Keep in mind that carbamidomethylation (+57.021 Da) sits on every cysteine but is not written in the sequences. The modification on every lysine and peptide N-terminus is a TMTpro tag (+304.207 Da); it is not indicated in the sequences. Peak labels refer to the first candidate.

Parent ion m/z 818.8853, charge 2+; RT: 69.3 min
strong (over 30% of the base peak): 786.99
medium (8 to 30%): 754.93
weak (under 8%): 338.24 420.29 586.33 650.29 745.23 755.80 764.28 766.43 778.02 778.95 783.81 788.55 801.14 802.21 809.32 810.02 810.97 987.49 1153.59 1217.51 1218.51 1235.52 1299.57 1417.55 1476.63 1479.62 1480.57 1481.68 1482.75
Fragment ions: {"1217.51": "y9", "420.29": "b1 +D", "987.49": "b5", "810.02": "precursor-H2O 2+", "1218.51": "y9 13C"}
Candidate peptides:
1. DFQYEAM[Oxidation]QER (good, 90%)
Formula: C64[13C]7H106N16[15N]2O24S
Mass error: +2.3 ppm
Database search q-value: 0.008
Protein: Tuftelin-interacting protein 11 (TFIP11, Q9UBB9)
Residues: 742-751
Order taken from the database: F2-E5, A6-R10

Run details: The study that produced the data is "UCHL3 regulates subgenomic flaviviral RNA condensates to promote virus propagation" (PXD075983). Taxon: Homo sapiens. Enzyme used for proteolysis: trypsin. Measured on Q Exactive HF (CID). Expect fragment mass errors of up to 0.5 m/z.